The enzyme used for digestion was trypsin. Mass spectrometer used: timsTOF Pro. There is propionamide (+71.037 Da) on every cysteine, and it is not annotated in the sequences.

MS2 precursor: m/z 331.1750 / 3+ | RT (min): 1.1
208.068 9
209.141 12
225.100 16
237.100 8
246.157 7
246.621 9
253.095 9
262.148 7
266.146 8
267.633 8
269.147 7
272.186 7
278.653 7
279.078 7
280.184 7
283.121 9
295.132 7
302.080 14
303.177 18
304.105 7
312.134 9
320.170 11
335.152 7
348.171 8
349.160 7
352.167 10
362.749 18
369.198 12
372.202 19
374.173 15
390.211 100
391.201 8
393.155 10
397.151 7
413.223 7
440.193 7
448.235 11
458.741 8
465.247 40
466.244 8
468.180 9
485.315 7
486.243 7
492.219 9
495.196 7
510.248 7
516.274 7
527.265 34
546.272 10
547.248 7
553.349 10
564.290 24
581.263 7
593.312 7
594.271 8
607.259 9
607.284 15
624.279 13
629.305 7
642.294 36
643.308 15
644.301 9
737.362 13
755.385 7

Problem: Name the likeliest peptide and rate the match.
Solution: {"HVIDHSGAR": "very strong"}

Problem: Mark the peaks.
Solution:
- a2, 209.141
- y2, 246.157
- y3, 303.177
- y4-H2O, 372.202
- y4, 390.211
- int(DHSG), 397.151
- b4, 465.247
- y5-NH3, 510.248
- y5, 527.265
- y6-H2O, 624.279
- y6, 642.294
- y7-H2O, 737.362
- y7, 755.385

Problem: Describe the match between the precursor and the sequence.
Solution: +3.7 ppm, based on a calculated m/z of 331.1738.

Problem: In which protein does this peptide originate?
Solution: Tubulin-folding cofactor B (TBCB, Q99426), residues 86 to 94.

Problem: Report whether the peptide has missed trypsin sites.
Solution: Zero.

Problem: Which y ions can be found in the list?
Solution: y2, y3, y4, y5, y6 and y7.